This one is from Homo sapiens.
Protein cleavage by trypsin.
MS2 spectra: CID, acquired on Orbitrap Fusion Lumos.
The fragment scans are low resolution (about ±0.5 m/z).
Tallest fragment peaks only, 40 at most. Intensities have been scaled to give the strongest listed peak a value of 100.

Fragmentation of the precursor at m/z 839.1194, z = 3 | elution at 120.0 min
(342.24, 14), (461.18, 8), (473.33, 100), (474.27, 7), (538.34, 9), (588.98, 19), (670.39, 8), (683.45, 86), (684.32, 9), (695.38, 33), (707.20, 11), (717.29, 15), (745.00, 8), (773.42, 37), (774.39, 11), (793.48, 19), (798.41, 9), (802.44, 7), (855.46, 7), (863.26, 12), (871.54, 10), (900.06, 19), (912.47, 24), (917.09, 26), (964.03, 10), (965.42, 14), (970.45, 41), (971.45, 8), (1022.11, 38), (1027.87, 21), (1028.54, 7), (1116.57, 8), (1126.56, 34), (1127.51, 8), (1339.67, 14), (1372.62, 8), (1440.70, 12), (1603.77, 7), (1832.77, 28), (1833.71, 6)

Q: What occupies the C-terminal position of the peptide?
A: The residue is lysine (K).

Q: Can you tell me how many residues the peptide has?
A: Residues: 22.

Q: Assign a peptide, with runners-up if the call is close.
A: YTPVQQGPVGVNVTYGGDPIPK[TMT6plex] (0.99)

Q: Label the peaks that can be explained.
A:
473.33	y2
683.45	y4
342.24	y4^2+
798.41	y5
855.46	y6
912.47	y7
538.34	y8^2+
588.98	y9^2+
695.38	y11^2+
745.00	y12^2+
773.42	y13^2+
900.06	y16^2+
964.03	y17^2+
1027.87	y18^2+
461.18	b4
717.29	b6
970.45	b9
1126.56	b11
1339.67	b13
670.39	b13^2+
1440.70	b14
1603.77	b15
802.44	b15^2+
1832.77	b18
917.09	b18^2+
965.42	b19^2+
1022.11	b20^2+
1372.62	y11-NH3
793.48	b15-H2O^2+
871.54	y15^2+ or b8
474.27	y2 iso1
684.32	y4 iso1
971.45	b9 iso1
1127.51	b11 iso1
1833.71	b18 iso1

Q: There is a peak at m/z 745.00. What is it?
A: At m/z 745.00: y12^2+, corresponding to the last 12 residues (VNVTYGGDPIPK), charge 2+.